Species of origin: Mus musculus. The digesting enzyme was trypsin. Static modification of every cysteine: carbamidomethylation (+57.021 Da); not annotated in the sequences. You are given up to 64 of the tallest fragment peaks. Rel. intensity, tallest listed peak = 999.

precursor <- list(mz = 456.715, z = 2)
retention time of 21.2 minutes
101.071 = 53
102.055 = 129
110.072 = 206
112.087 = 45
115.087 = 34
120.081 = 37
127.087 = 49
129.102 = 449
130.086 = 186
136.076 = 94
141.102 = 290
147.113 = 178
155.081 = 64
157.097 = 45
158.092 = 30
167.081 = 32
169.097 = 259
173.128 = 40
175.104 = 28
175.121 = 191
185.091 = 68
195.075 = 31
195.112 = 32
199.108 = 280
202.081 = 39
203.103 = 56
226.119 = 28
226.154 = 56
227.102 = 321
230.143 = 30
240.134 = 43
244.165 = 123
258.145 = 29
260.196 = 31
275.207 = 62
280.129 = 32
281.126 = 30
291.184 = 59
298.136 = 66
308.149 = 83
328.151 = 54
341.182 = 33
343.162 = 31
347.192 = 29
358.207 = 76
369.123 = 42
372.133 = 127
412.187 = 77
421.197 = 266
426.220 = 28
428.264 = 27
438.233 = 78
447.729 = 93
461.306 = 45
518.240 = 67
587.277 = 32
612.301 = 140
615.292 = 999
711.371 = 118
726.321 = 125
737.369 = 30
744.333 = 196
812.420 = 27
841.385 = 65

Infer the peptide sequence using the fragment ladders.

The uncharged mass of the precursor at m/z 456.715 (2+) is 911.415 Da.

Series: y; read from: C-terminus; start: water plus a proton (19.018):
y1 147.113: +128.095 = K
y2 244.165: +97.052 = P
y3 358.207: +114.042 = N
y4 518.240: +160.033 = C(+57.02)
y5 615.292: +97.052 = P
y6 744.333: +129.041 = E
y7 841.385: +97.052 = P
Last y -> MH+ (whole peptide): 71.04 = A

Take a proton (1.007) as the start and read the b series from the N-terminus:
b2 169.097: +168.090 = a gap, perhaps A + P
b3 298.136: +129.039 = E

Match: APEPCNPK, calculated mass 911.417 Da.

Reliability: 0.99
Annotated peaks: 147.11 (y1 +K), 244.17 (y2 +P), 358.21 (y3 +N), 518.24 (y4 +C), 615.29 (y5 +P), 308.15 (y5^2), 744.33 (y6 +E), 841.39 (y7 +P), 421.20 (y7^2), 169.10 (b2 +AP), 298.14 (b3 +E), 129.10 (y1-H2O), 130.09 (y1-NH3), 226.15 (y2-H2O), 341.18 (y3-NH3), 726.32 (y6-H2O), 412.19 (y7-H2O^2), 280.13 (b3-H2O), 141.10 (a2), 199.11 (int PE-CO), 227.10 (int PE), 372.13 (int PCN), 102.06 (imm(E))